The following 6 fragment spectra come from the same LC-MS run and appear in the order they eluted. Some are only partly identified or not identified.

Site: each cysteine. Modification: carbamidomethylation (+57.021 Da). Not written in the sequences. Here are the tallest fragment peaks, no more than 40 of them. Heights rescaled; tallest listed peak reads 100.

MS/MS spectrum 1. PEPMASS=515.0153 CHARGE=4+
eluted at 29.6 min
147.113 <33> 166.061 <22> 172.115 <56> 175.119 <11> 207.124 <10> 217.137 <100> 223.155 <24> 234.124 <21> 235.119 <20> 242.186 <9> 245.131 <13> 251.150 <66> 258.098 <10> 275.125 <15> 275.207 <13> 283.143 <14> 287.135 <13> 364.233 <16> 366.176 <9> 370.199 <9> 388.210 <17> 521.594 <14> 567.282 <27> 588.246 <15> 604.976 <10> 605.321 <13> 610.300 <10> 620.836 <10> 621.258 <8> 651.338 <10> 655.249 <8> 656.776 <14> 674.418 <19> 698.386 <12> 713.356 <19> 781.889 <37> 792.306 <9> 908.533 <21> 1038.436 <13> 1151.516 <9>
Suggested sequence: MIIHHLDECPHSQALKK
Certainty: very strong
Alternatives: n/a
Chemical formula: C89H145N27O25S2
Share of listed intensity explained: 46%
Stretches of unproven order: M1-I2, L6-C9, P10-H11, S12-L15
Peak assignments:
y1 147.113
y2 275.207
y6 674.418
y8 908.533
y12(2+) 713.356
y13(2+) 781.889
y13(3+) 521.594
y14(3+) 567.282
y15(3+) 604.976
b2 245.131
a2 217.137
internal SQA 287.135
internal IIH 364.233
internal HLD 366.176
internal IHH 388.210

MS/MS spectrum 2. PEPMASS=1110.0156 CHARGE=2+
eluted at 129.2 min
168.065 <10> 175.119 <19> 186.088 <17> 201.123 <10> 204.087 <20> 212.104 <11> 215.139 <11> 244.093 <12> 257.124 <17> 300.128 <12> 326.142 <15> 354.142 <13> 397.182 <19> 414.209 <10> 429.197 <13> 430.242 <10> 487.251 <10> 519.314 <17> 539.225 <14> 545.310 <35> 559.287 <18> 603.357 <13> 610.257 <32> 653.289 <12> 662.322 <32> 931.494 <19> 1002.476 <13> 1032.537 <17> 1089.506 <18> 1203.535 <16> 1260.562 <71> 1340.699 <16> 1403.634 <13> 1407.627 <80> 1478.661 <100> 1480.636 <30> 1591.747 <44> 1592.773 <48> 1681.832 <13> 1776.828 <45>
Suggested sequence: GGGQAANALAFGNSWQEETRPG at M+1
Certainty: strong
Alternatives: n/a
Chemical formula: C94H140N30O33
Share of listed intensity explained: 55%
Stretches of unproven order: G1-Q4, N7-A8, W15-E17, T19-G22
Peak assignments:
y4 430.242
y5 559.287
y8 1002.476
y9 1089.506
y10 1203.535
y11 1260.562
y12 1407.627
y13 1478.661
y14 1591.747
y16 1776.828
b4 300.128
b5-NH3 354.142
b7-NH3 539.225
b8-NH3 610.257
internal GQ 186.088
internal GQA 257.124

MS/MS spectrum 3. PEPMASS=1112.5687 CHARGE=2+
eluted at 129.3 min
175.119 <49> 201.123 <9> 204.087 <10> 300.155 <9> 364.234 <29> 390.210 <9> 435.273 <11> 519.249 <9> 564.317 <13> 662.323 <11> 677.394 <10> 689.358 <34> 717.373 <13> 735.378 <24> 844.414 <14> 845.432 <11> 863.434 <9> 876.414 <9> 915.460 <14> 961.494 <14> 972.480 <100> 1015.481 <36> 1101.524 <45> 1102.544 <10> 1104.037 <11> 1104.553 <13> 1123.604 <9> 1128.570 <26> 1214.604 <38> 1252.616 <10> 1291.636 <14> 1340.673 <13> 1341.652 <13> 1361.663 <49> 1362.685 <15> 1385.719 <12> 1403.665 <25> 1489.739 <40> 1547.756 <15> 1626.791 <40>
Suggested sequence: KGILGQ[+0.9840]HQFLEGPEGIENTR
Certainty: moderate
Alternatives: KGILGQHQFLEGPEGIENTR at M+1 (very weak)
Deamidation and a 13C precursor both add about 1 Da.
Peak assignments for the first candidate:
y1 175.119
y3 390.210
y4 519.249
y6 689.358
y8 915.460
y9 972.480
y10 1101.524
y11 1214.604
y12 1361.663
y13 1489.739
y14 1626.791
b10 1123.604
prec-NH3(2+) 1104.037
internal LGQ[+0.9840] 300.155

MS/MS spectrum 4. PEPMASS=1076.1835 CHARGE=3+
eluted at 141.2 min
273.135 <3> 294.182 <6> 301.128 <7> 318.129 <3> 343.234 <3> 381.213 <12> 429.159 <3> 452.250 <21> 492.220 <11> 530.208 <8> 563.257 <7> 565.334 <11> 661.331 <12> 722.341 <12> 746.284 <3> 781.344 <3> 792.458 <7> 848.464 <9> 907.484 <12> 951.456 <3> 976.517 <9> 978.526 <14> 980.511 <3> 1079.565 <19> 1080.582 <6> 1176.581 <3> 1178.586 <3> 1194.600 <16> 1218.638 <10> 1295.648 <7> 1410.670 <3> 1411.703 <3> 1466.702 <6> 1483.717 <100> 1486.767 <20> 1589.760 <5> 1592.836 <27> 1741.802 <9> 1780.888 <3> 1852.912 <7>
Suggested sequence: [+42.0106]-VTFQAFIDFMSRETTDTDTADQVIASFK
Certainty: strong
Alternatives: n/a
Chemical formula: C143H216N34O49S
Share of listed intensity explained: 33%
Stretches of unproven order: V1-R12, E13-T15, Q22-V23, F27-K28
Peak assignments:
y2 294.182
y3 381.213
y4 452.250
y5 565.334
y7 792.458
y8 907.484
y9 978.526
y10 1079.565
y11 1194.600
y12 1295.648
y13 1410.670
y16 1741.802
y11-H2O 1176.581
internal TTD 318.129

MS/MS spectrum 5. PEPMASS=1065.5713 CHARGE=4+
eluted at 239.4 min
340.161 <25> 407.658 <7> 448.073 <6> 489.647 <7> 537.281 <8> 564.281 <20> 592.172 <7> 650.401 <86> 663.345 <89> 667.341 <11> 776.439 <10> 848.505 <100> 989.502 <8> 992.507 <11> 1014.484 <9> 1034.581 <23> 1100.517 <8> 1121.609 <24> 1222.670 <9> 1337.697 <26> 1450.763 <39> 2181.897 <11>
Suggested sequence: [+43.0058]-AFFLDHVRTSFLLNLRRQLPQNVLDTSWPTPPPALR
Certainty: weak
Alternatives: n/a
Peak assignments:
y6 650.401
y8 848.505
y9 1034.581
y10 1121.609
y11 1222.670
y12 1337.697
y13 1450.763
internal PQN 340.161
internal PQNVLD 667.341

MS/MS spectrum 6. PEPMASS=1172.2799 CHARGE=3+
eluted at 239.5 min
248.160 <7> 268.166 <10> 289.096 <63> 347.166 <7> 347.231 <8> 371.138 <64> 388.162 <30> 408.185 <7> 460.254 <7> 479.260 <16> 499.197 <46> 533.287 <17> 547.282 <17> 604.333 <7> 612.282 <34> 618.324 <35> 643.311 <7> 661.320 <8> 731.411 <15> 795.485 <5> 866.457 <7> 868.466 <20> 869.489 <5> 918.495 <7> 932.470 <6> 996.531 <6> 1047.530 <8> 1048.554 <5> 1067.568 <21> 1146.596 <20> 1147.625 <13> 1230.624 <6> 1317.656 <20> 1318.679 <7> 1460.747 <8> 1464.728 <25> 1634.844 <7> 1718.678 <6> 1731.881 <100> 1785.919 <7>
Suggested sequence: [+43.0058]-PTIGRNIFGRQVCQLPGLFSYAQHIASIDGR
Certainty: strong
Alternatives: n/a
Chemical formula: C155H244N48O44S
Share of listed intensity explained: 52%
Stretches of unproven order: P1-L15, G17-L18, D29-R31
Peak assignments:
y3 347.166
y4 460.254
y5 547.282
y6 618.324
y7 731.411
y8 868.466
y9 996.531
y10 1067.568
y11 1230.624
y12 1317.656
y13 1464.728
y15 1634.844
y16 1731.881
y16(2+) 866.457
b16-NH3(2+) 932.470
internal LPG 268.166
internal CQ 289.096

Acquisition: Species sampled: Homo sapiens. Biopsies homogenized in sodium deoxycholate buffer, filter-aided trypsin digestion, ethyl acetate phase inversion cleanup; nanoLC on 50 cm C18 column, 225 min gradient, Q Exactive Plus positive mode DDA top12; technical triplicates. Experimental condition: material: colon mucosa biopsy; clinical group: rheumatoid arthritis, gastrointestinal healthy; method: label-free LC-MS/MS, Q Exactive Plus, positive DDA. The method of fragmentation was HCD.